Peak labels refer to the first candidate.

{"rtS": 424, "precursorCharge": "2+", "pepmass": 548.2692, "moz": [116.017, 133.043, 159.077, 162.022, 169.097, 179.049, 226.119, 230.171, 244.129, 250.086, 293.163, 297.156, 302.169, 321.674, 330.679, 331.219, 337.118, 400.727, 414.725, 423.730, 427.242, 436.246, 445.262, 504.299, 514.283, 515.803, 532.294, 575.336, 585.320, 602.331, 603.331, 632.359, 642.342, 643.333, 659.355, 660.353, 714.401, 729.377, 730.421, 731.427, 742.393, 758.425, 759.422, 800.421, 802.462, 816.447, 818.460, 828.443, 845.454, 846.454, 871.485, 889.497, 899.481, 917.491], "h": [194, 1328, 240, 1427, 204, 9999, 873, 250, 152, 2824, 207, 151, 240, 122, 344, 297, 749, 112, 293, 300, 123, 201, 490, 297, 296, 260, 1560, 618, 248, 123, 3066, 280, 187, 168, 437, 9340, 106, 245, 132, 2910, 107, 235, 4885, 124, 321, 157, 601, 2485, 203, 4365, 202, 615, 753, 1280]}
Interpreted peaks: {"y1 +C[Carbamidomethyl]": 179.049, "y2 +A": 250.086, "y3 +S": 337.118, "b1 +[TMT6plex]-T": 331.219, "b2 +N": 445.262, "b3 +S": 532.294, "b4 +A": 603.331, "b5 +G": 660.353, "b6 +V": 759.422, "b7 +S": 846.454, "b8 +A": 917.491, "b3-H2O": 514.283, "b4-H2O": 585.320, "b5-H2O": 642.342, "b5-NH3": 643.333, "b6-NH3": 742.393, "b7-H2O": 828.443, "b8-H2O": 899.481, "a3": 504.299, "a4": 575.336, "a5": 632.359, "a6": 731.427, "a7": 818.460, "a8": 889.497, "int SA": 159.077, "int GVS-H2O": 226.119, "int GVS": 244.129, "Imm-C(cam)": 133.043, "intact tag": 230.171}
Peptide candidates:
1) [TMT6plex]-TNSAGVSAC[Carbamidomethyl] (99%)
Modified residues: a TMT 6/10/11-plex tag on the N-terminus and carbamidomethylation on C9
Explained intensity: 89%
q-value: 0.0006
Precursor neutral mass: 1094.524 Da
Termini: one end was not made by the enzyme
Order not shown by the fragments: none

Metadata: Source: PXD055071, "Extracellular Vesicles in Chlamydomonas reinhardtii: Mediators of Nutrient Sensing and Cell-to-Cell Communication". The sample was obtained from Chlamydomonas reinhardtii. Proteolytic enzyme: trypsin. The measurements used Orbitrap Fusion as the mass spectrometer and HCD for fragmentation.